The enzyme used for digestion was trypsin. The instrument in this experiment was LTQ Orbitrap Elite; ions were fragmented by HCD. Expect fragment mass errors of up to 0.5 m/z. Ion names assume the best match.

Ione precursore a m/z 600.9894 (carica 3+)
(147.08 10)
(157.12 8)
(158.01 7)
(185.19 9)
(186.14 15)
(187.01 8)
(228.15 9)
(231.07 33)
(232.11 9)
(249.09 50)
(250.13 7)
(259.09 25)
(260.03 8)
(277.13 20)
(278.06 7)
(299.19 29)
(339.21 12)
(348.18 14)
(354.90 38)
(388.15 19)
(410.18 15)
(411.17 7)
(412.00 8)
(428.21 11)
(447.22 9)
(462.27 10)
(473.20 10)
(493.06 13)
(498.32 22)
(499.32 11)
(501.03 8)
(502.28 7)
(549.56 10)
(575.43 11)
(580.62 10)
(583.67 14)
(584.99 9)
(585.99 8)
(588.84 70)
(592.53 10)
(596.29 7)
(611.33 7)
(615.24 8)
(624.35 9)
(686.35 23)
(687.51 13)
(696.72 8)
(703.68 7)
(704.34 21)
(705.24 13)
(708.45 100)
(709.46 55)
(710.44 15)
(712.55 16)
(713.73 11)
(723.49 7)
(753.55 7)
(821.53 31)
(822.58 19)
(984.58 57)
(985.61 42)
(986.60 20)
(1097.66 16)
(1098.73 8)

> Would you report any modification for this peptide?
No, none.

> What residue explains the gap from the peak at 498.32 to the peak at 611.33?
Gap: 113.01 | Match: leucine or isoleucine (L/I) | Residue mass: 113.08

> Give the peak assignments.
147.08 [y_1 +K]; 498.32 [y_4 +HVD]; 611.33 [y_5 +I]; 708.45 [y_6 +P]; 354.90 [y_6^2]; 821.53 [y_7 +L]; 984.58 [y_8 +Y]; 493.06 [y_8^2]; 1097.66 [y_9 +I]; 549.56 [y_9^2]; 584.99 [y_10^2 +A]; 277.13 [b_2 +EF]; 704.34 [b_6]; 596.29 [b_10^2]; 259.09 [b_2-H2O]; 388.15 [b_3-H2O]; 615.24 [b_5-H2O]; 686.35 [b_6-H2O]; 249.09 [a_2]; 687.51 [b_6-H2O 13C]; 709.46 [y_6 13C]; 822.58 [y_7 13C]; 985.61 [y_8 13C]; 1098.73 [y_9 13C]

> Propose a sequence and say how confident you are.
1. EFEINAIYLPIHVDK (high)

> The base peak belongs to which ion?
The ion observed at m/z 708.45 is y_6. It represents the last 6 residues (PIHVDK), charge 1+.